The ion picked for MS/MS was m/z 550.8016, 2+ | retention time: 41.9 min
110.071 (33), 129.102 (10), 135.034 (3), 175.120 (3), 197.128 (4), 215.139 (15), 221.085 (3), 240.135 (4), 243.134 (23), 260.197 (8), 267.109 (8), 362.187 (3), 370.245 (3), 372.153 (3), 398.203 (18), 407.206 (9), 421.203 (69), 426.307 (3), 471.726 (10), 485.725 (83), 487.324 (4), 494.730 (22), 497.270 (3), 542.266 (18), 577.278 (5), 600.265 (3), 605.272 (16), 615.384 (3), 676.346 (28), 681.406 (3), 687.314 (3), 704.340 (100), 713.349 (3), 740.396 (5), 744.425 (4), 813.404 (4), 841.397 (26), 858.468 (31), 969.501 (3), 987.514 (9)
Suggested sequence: LENEQVQKL [99%]
Mods: none
Backbone bonds with an ion: 8 of 8
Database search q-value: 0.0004
Protein: GRIP and coiled-coil domain-containing protein 2 (GCC2, Q8IWJ2)
Location: 745-753
Organism: Homo sapiens
Measured neutral mass: 1099.589 Da
Stretches of unproven order: none
Fragment assignments:
110.071 33 ?
129.102 10 ?
135.034 3 ?
175.120 3 ?
197.128 4 ?
215.139 15 a2
221.085 3 ?
240.135 4 ?
243.134 23 b2
260.197 8 y2
267.109 8 ?
362.187 3 ?
370.245 3 y3-H2O
372.153 3 int. NEQ
398.203 18 ?
407.206 9 ?
421.203 69 ?
426.307 3 ?
471.726 10 ?
485.725 83 ?
487.324 4 y4
494.730 22 ?
497.270 3 ?
542.266 18 ?
577.278 5 ?
600.265 3 ?
605.272 16 ?
615.384 3 y5
676.346 28 ?
681.406 3 ?
687.314 3 ?
704.340 100 ?
713.349 3 b6
740.396 5 ?
744.425 4 y6
813.404 4 ?
841.397 26 ?
858.468 31 y7
969.501 3 b8
987.514 9 y8
Probable co-eluting peptide: RETSMVHEL, 2+, precursor 551.27. Ions: y3 = 398.203, y4 = 497.270, b5 = 605.272, b6 = 704.340, b7 = 841.397

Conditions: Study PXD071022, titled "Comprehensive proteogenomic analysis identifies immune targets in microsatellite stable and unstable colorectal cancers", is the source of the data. This sample is of Homo sapiens origin. No protease was used to prepare these peptides. Spectra from Orbitrap Ascend.